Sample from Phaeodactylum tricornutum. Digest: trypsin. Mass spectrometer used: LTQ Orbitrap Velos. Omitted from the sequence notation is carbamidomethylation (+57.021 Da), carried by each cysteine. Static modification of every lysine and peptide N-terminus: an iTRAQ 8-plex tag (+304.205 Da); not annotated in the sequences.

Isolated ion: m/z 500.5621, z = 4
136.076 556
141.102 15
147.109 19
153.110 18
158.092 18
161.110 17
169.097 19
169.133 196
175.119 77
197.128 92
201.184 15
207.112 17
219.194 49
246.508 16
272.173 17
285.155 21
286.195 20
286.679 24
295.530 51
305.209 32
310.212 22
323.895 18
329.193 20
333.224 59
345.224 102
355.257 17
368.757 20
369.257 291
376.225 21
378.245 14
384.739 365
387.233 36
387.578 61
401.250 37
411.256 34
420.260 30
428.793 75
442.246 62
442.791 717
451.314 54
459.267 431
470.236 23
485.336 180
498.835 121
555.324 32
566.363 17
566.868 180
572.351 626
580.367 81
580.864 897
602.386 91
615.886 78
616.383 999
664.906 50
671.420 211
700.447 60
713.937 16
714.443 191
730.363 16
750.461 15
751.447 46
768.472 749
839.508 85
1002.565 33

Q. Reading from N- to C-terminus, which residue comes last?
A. That is arginine (R).

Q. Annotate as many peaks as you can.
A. {"y(1) +R": 175.12, "y(3) +GI": 345.22, "y(4) +N": 459.27, "y(5) +L": 572.35, "y(5)(2+)": 286.68, "y(6) +V": 671.42, "y(7) +P": 768.47, "y(7)(2+)": 384.74, "y(8) +A": 839.51, "y(8)(2+)": 420.26, "y(9) +Y": 1002.57, "b(1)(2+) +K": 369.26, "b(2)(2+) +F": 442.79, "b(4)(2+) +LY": 580.86, "b(5)(2+) +A": 616.38, "b(6)(2+) +P": 664.91, "b(7)(2+) +V": 714.44, "y(1)-17": 158.09, "y(4)-17": 442.25, "y(5)-17": 555.32, "y(7)-17": 751.45, "y(7)-17(2+)": 376.23, "int AP-28": 141.10, "int AP": 169.10, "int PV-28": 169.13, "int PV": 197.13, "int LNG": 285.16, "int PVL": 310.21, "imm(Y)": 136.08}

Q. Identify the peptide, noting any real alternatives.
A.
#1 KFLYAPVLNGIR (prob. 99%)

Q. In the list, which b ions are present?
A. b1, b2, b4, b5, b6 and b7.

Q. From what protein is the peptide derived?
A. Exportin-1 (PTTT1_LOCUS33300, A0A8J9X6S1), residues 415 to 426.

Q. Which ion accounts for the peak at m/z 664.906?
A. Peak at m/z 664.906, assigned b(6)(2+): the first 6 residues (KFLYAP), charge 2+.